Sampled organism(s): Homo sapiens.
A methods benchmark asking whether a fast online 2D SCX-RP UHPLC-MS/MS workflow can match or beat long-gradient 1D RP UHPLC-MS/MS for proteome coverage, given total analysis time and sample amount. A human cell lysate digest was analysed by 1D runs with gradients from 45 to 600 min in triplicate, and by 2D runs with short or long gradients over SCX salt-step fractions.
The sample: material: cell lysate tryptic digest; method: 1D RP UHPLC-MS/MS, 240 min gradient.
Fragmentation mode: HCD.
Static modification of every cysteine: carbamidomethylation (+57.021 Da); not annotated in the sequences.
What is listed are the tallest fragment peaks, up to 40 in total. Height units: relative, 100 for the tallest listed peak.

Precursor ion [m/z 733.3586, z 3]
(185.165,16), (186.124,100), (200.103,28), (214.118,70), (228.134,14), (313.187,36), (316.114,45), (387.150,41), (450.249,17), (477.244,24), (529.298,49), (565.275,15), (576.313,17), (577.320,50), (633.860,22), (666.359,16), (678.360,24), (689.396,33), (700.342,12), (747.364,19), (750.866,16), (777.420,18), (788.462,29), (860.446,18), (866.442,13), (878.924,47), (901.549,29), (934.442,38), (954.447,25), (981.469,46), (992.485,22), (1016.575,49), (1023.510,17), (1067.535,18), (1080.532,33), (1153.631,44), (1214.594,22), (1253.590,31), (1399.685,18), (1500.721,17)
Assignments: 529.298 = y(5) | 666.359 = y(6) | 954.447 = y(8) | 1067.535 = y(9) | 1214.594 = y(10) | 1399.685 = y(12) | 700.342 = y(12)(2+) | 1500.721 = y(13) | 750.866 = y(13)(2+) | 878.924 = y(17)(2+) | 992.485 = y(19)(2+) | 214.118 = b(2) | 313.187 = b(3) | 934.442 = y(18)-17(2+) | 981.469 = b(19)-18(2+) | 186.124 = a(2) | 200.103 = int. GAA | 228.134 = int. VQ
Match: NVVQGGAATGQFLCQHPDVAK as its M+1 isotope, 0.65; alternatively NVVQ[+0.9840]GGAATGQFLCQHPDVAK, 0.25
Protein's organism: Homo sapiens; Precursor neutral mass: 2197.054 Da (M+1 peak)